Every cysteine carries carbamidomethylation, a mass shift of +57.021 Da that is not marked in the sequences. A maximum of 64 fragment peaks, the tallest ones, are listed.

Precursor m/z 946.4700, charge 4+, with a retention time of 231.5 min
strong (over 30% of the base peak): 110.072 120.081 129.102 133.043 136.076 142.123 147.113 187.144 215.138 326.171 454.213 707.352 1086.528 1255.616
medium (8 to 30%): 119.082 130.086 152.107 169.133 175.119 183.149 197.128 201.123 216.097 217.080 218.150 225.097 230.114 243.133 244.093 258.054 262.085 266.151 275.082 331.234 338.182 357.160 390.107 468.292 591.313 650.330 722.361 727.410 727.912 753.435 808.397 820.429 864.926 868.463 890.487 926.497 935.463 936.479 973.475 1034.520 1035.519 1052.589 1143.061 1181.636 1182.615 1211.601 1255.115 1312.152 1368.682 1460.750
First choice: LTCN[Deamidated]DTSAALLISHIVQSEIGDFDEALDREHLAK
Posterior probability: 65%
Competing matches: LTCNDTSAALLISHIVQ[Deamidated]SEIGDFDEALDREHLAK (confidence 15%); LTCNDTSAALLISHIVQSEIGDFDEALDREHLAK at M+1 (confidence 10%)
Source protein: FERM, ARHGEF and pleckstrin domain-containing protein 1 (FARP1, Q9Y4F1)
Protein's organism: Homo sapiens
Measured neutral mass: 3781.851 Da
Explained peaks under the best match: y1 +K 147.113; y2 +A 218.150; y3 +L 331.234; y4 +H 468.292; y6 +RE 753.435; y7 +D 868.463; y9 +AL 1052.589; y10 +E 1181.636; y10++ 591.313; y12++ +FD 722.361; y14++ +GD 808.397; y15++ +I 864.926; y19++ 1086.528; y20++ +I 1143.061; y21++ +H 1211.601; y22++ +S 1255.115; b2 +LT 215.138; y1-H2O 129.102; y1-NH3 130.086; y2-NH3 201.123; b2-H2O 197.128; b3-H2O 357.160; a2 187.144; internal QS 216.097; internal DT 217.080; internal SH 225.097; internal SAA 230.114; internal EI 243.133; internal TC 262.085; internal ISH 338.182; imm(H) 110.072; imm(F) 120.081; imm(C(cam)) 133.043; y22++ 13C 1255.616

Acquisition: The sample derives from Homo sapiens. The proteins had been digested by trypsin. Tandem mass spectra were obtained by HCD.